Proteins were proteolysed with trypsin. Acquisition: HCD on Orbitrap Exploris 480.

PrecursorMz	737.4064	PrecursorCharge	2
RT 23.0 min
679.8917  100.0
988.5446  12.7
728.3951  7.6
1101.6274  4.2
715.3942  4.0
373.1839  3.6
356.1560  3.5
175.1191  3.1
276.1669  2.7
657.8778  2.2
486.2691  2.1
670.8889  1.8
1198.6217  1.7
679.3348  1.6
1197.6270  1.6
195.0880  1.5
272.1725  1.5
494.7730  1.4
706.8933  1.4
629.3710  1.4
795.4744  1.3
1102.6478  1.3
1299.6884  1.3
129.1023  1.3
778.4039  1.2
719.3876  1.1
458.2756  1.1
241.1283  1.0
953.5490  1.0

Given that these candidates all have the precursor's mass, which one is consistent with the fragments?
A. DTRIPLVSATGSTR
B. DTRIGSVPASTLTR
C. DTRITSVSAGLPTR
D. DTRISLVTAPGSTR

Pick A, DTRIPLVSATGSTR.

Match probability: 0.99
Peak annotations: y1 = 175.1191; y2 = 276.1669; b3-NH3 = 356.1560; b3 = 373.1839; a4 = 458.2756; b4 = 486.2691; y10(2+) = 494.7730; y12(2+) = 629.3710; y13-H2O(2+) = 670.8889; y7 = 679.3348; y13(2+) = 679.8917; precursor-H2O(2+) = 728.3951; y8 = 778.4039; b7 = 795.4744; b9 = 953.5490; y10 = 988.5446; y11 = 1101.6274; b13 = 1299.6884